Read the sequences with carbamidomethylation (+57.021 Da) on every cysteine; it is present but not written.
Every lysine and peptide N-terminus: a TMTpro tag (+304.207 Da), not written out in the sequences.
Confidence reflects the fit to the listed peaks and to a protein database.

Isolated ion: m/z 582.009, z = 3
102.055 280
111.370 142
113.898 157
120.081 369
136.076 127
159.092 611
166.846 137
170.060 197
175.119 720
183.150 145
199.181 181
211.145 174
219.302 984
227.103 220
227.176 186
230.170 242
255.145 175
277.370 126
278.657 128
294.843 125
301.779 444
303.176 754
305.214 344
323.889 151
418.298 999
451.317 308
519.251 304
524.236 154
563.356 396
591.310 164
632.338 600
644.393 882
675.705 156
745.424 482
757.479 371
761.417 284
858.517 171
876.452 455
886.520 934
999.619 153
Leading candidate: LPELEILLTDGAR (confidence 99%)
Modified residues: only the fixed ones
Monoisotopic mass: 1743.0103 Da
Share of listed intensity explained: 52%
Cleavages seen: 9 of 12
Order not fixed by the main ion series: P2-E3, T9-D10, G11-A12
Assigned peaks:
102.055: imm E
175.119: y1
199.181: IL-28 internal
227.103: PE internal
227.176: IL internal
303.176: y3
305.214: tag ion
418.298: b1
519.251: y5
632.338: y6
644.393: b3
745.424: y7
757.479: b4
886.520: b5

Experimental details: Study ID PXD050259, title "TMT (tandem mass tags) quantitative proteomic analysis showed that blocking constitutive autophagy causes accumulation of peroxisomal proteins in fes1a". The material is from Arabidopsis thaliana. Recorded for this sample: material: seedlings; medium: MS solid medium. Enzymatic digestion was performed using trypsin. The peptide ions were fragmented by HCD; the mass spectrometer was Q Exactive HF.